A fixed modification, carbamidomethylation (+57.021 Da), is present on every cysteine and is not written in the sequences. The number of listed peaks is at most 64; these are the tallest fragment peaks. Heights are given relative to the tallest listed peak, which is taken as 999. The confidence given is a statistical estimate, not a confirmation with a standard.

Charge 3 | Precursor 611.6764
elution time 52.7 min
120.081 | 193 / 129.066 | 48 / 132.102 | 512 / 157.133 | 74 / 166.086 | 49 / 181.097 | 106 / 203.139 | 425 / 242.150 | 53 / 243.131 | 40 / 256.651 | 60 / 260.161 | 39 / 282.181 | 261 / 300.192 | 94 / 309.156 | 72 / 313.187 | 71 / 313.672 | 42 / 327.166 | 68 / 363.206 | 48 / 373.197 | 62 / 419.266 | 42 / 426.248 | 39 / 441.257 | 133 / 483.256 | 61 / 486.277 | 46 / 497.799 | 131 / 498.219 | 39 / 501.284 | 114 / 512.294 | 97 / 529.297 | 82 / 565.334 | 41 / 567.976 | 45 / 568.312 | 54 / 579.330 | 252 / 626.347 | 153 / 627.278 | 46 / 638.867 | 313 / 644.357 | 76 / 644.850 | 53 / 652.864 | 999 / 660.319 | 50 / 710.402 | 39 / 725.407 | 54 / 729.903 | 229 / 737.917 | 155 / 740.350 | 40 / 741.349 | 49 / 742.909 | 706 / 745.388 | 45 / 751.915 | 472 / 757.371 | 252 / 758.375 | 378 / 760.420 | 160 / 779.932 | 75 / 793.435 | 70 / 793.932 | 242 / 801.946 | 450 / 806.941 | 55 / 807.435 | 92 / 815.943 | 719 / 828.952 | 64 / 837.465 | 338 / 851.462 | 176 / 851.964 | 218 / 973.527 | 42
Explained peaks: 132.102 -> y1+, 203.139 -> y2+, 529.297 -> y5+, 441.257 -> b4+, 512.294 -> b5+, 256.651 -> b5++, 313.672 -> b6++, 725.407 -> b7+, 363.206 -> b7++, 497.799 -> b9++, 579.330 -> b10++, 652.864 -> b11++, 751.915 -> b13++, 815.943 -> b14++, 851.462 -> b15++, 313.187 -> y3-H2O+, 644.357 -> b11-NH3++, 742.909 -> b13-H2O++, 806.941 -> b14-H2O++, 807.435 -> b14-NH3++, 309.156 -> internal PTQ-H2O, 327.166 -> internal PTQ, 120.081 -> imm. F, 851.964 -> b15++ 13C
Match: RGNLANVIRYFPTQAL
Estimated probability: 99%
Chemical formula: C83H133N25O22
Calculated monoisotopic mass: 1832.0057 Da
Precursor error: +0.9 ppm
Share of listed intensity explained: 56%
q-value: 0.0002
Residues the ladder does not order: R1-L4, I8-R9, P12-T13

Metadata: The sample originates from Homo sapiens. The sample: strain: HEK 293T; extract: chymotrypsin digest. The proteins were cleaved with chymotrypsin. These are HCD spectra acquired on Q Exactive.